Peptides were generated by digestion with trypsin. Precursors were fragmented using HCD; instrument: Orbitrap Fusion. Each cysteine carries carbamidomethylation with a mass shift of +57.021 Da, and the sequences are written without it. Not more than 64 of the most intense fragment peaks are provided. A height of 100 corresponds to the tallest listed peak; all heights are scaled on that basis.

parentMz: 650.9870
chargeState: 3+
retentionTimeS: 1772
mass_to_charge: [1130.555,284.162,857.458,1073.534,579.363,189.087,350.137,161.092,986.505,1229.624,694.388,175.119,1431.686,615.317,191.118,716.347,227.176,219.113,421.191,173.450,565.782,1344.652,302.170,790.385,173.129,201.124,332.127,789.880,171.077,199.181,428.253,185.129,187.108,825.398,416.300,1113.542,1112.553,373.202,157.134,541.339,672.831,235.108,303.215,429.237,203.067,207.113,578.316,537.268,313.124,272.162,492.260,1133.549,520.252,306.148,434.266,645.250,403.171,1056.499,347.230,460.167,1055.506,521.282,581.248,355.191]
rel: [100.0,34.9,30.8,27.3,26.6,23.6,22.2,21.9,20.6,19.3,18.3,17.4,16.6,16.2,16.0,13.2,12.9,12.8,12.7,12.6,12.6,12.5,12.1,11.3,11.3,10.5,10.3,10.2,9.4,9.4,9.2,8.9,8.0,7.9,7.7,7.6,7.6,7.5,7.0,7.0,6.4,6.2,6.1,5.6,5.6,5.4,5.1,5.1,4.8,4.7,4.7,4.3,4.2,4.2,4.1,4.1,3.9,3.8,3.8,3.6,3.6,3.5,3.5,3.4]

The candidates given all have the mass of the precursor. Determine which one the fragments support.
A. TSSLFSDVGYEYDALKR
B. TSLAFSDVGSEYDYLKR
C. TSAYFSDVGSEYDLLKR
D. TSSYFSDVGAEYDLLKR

The answer is B. Matching the b and y ions to the spectrum gives 4 for A, 22 for B, 4 for C and 4 for D.

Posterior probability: 99%
Fragment annotation:
- 157.134: int LA-CO
- 161.092: a2
- 171.077: b2-H2O
- 173.129: int SL-CO
- 175.119: y1
- 185.129: int LA
- 189.087: b2
- 191.118: int AF-CO
- 201.124: int SL
- 203.067: int SD
- 207.113: int FS-CO
- 219.113: int AF
- 235.108: int FS
- 272.162: int SLA
- 284.162: b3-H2O
- 302.170: b3
- 303.215: y2
- 306.148: int AFS
- 332.127: int FSD-H2O
- 350.137: int FSD
- 416.300: y3
- 429.237: y6++
- 537.268: y8++
- 565.782: y9++
- 579.363: y4
- 615.317: y10++
- 672.831: y11++
- 694.388: y5
- 716.347: y12++
- 789.880: y13++
- 790.385: y13++ iso1
- 825.398: y14++
- 857.458: y6
- 986.505: y7
- 1055.506: y8-H2O
- 1056.499: y8-NH3
- 1073.534: y8
- 1112.553: y9-H2O
- 1113.542: y9-NH3
- 1130.555: y9
- 1229.624: y10
- 1344.652: y11
- 1431.686: y12